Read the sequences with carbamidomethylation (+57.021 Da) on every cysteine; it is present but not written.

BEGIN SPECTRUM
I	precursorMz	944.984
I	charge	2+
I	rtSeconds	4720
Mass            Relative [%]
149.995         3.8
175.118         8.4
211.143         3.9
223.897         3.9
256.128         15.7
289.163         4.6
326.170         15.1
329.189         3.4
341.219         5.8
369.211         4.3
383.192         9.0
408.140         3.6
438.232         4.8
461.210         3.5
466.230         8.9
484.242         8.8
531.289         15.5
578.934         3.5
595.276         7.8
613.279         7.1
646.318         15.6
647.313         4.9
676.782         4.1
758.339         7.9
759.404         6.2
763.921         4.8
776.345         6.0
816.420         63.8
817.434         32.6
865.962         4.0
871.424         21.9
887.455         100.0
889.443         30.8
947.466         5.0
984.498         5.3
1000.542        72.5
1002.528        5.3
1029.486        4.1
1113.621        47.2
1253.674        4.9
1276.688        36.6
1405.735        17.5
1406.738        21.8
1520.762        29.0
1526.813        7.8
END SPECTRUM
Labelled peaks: y1 (175.118), internal PL (211.143), b3 (256.128), y2 (289.163), internal PLD (326.170), a4 (341.219), b4 (369.211), internal GPLD (383.192), internal DEY (408.140), b5-H2O (466.230), b5 (484.242), y4 (531.289), b6-H2O (595.276), b6 (613.279), y5 (646.318), b7-H2O (758.339), y6 (759.404), b7 (776.345), y7 (816.420), y14^2 (817.434), y15^2 (865.962), b8-H2O (871.424), y8 (887.455), b8 (889.443), b9-H2O (984.498), y9 (1000.542), b9 (1002.528), y10 (1113.621), y11 (1276.688), y12 (1405.735), y12 isotope (1406.738), y13 (1520.762)
Best match: TGPLDEYLIAGIDEINR, high, 99%
Mods: none; Chemical formula: C83H133N21O29; Explained intensity: 92%; Bond coverage: 14 of 16; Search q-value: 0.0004; From protein: C-phycocyanin alpha subunit (cpcA, Q54715); Location: 104-120; Protein's organism: Synechocystis sp.; Residues whose order the peaks leave open: T1-G2, E14-I15

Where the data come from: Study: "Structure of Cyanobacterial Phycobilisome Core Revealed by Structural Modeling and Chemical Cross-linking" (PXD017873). Sampled organism(s): Synechocystis sp. PCC 6803 substr. GT-S. Sample conditions: treatment: BS3 chemical cross-linking. Proteins were digested with trypsin. Acquisition was done on Q Exactive HF.